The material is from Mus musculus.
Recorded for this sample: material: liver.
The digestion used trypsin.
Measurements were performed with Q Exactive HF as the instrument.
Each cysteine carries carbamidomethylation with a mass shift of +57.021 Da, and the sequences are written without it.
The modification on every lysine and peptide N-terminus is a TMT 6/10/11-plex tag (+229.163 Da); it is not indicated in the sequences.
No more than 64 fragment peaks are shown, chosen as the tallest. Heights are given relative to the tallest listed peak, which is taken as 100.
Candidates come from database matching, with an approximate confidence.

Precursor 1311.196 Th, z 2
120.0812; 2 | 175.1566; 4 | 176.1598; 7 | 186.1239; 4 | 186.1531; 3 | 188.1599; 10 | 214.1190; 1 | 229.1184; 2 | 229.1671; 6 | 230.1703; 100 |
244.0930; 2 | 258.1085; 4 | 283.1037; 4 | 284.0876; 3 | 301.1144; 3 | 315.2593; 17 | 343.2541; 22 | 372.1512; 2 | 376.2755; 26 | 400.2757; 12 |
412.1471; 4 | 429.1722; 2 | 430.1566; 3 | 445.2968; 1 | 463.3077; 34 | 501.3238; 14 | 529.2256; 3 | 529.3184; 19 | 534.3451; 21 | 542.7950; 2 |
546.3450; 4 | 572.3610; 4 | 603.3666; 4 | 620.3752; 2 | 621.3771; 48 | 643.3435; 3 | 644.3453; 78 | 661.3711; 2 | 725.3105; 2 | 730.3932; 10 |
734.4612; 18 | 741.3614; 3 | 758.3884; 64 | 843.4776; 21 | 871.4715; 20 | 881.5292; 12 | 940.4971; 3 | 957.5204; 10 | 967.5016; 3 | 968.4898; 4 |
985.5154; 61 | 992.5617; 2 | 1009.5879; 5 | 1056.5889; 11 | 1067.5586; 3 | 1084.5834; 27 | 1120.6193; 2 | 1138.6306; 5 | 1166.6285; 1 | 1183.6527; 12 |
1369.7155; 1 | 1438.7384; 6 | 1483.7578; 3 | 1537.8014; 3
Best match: LGEDNINVVEGNEQFISASK
Assignment confidence: 0.99
Modifications: only the fixed ones
Chemical formula: C108[13C]8H187N27[15N]2O39
Share of listed intensity explained: 92%
Backbone bonds with an ion: 18 of 19
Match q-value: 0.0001
From protein: Serine protease 1 (PRSS1, P00760)
Residues: 73-92
Taxon: Bos taurus
Order not fixed by the main ion series: E10-G11
Assigned peaks:
  120.0812 imm. F
  186.1239 int(NV-CO)
  214.1190 int(NV)
  229.1184 int(VE)
  230.1703 intact tag
  244.0930 int(NE)
  258.1085 int(EQ)
  283.1037 int(EGN-H2O)
  301.1144 int(EGN)
  315.2593 a1
  343.2541 b1
  372.1512 int(NEQ)
  376.2755 y1
  400.2757 b2
  429.1722 int(GNEQ)
  430.1566 int(EGNE)
  445.2968 y2-H2O
  463.3077 y2
  501.3238 a3
  529.3184 b3
  534.3451 y3
  603.3666 y4-H2O
  621.3771 y4
  644.3453 b4
  730.3932 a5
  734.4612 y5
  741.3614 b5-NH3
  758.3884 b5
  843.4776 a6
  871.4715 b6
  881.5292 y6
  957.5204 a7
  967.5016 b7-H2O
  968.4898 b7-NH3
  985.5154 b7
  992.5617 y7-NH3
  1009.5879 y7
  1056.5889 a8
  1067.5586 b8-NH3
  1084.5834 b8
  1120.6193 y8-H2O
  1138.6306 y8
  1166.6285 b9-NH3
  1183.6527 b9
  1369.7155 b11
  1438.7384 y11
  1483.7578 b12
  1537.8014 y12